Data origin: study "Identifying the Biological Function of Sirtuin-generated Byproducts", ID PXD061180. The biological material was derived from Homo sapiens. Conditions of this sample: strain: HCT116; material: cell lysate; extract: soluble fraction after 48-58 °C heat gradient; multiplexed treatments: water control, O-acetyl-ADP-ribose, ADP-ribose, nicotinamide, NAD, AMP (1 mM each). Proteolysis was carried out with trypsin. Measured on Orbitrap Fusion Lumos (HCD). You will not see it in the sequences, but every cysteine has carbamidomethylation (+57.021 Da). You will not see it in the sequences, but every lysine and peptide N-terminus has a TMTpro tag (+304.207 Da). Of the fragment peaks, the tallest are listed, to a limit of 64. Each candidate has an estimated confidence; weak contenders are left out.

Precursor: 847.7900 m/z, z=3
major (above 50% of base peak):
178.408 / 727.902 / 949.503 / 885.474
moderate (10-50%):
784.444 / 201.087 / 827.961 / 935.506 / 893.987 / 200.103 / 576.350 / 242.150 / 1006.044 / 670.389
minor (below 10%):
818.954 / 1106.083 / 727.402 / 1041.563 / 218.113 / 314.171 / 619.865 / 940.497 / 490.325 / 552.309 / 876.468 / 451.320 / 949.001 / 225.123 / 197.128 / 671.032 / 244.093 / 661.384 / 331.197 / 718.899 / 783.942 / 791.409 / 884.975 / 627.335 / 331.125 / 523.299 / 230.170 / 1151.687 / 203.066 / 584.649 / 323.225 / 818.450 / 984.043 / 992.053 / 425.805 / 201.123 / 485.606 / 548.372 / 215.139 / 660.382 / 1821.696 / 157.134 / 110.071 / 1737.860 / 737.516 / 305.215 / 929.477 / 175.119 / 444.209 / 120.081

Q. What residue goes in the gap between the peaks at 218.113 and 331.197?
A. Gap: 113.084 | Match: leucine or isoleucine (L/I) | Residue mass: 113.084

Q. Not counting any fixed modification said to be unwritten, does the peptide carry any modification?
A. No modification to report.

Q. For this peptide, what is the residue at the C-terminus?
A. Alanine (A)

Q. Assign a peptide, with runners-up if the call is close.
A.
1. KLEGDSTDLSDQIAELQA (confidence 0.99)

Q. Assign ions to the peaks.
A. y2-H2O (200.10), y2-NH3 (201.09), int LS (201.12), int DS (203.07), y2 (218.11), int QI (242.15), int DQ (244.09), whole tag (305.22), y3-NH3 (314.17), int SDQ (331.13), y3 (331.20), b2(2+) (425.81), int LSDQ (444.21), b3(2+) (490.33), b5(2+) (576.35), b6(2+) (619.87), y6-NH3 (627.34), b7-H2O(2+) (661.38), b7(2+) (670.39), b8-H2O(2+) (718.90), b8(2+) (727.90), b1 (737.52), b9(2+) (784.44), b10-H2O(2+) (818.95), b10(2+) (827.96), b11-H2O(2+) (876.47), b11(2+) (885.47), b12-H2O(2+) (940.50), b12(2+) (949.50), b13(2+) (1006.04), b14(2+) (1041.56), b15(2+) (1106.08), b5 (1151.69)